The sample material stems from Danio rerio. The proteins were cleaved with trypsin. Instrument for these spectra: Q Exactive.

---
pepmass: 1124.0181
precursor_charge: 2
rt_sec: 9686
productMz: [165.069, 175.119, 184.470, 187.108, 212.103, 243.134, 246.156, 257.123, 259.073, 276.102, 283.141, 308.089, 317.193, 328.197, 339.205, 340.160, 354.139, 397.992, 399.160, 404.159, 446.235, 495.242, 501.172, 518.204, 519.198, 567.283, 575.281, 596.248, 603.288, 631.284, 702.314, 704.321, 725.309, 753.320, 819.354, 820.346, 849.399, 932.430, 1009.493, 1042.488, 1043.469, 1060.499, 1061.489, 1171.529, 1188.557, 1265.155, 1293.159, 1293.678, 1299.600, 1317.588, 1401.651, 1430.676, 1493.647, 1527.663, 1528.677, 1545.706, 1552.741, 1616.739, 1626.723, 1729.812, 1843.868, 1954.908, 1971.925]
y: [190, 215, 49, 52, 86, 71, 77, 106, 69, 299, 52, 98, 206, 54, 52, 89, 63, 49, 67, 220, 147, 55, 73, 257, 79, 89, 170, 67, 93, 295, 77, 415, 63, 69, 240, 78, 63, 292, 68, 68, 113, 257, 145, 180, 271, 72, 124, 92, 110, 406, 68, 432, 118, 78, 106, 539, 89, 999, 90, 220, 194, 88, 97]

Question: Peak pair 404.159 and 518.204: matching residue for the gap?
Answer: Taking the difference yields 114.045, in agreement with asparagine (N), residue mass 114.043.

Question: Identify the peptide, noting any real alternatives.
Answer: M(ox)QQNIADLEQQLDEEEAAR - near certain

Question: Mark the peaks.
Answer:
175.119,y1
246.156,y2
317.193,y3
446.235,y4
575.281,y5
704.321,y6
819.354,y7
932.430,y8
1060.499,y9
1188.557,y10
1317.588,y11
1430.676,y12
1545.706,y13
1616.739,y14
1729.812,y15
1843.868,y16
1971.925,y17
276.102,b2
404.159,b3
518.204,b4
631.284,b5
1042.488,y9-H2O
1043.469,y9-NH3
1171.529,y10-NH3
1528.677,y13-NH3
1954.908,y17-NH3
212.103,b2-CH4SO
259.073,b2-NH3
340.160,b3-CH4SO
501.172,b4-NH3
603.288,a5
243.134,int LE
257.123,int QQ

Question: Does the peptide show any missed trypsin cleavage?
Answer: No site was missed.

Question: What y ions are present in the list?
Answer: y1, y2, y3, y4, y5, y6, y7, y8, y9, y10, y11, y12, y13, y14, y15, y16 and y17.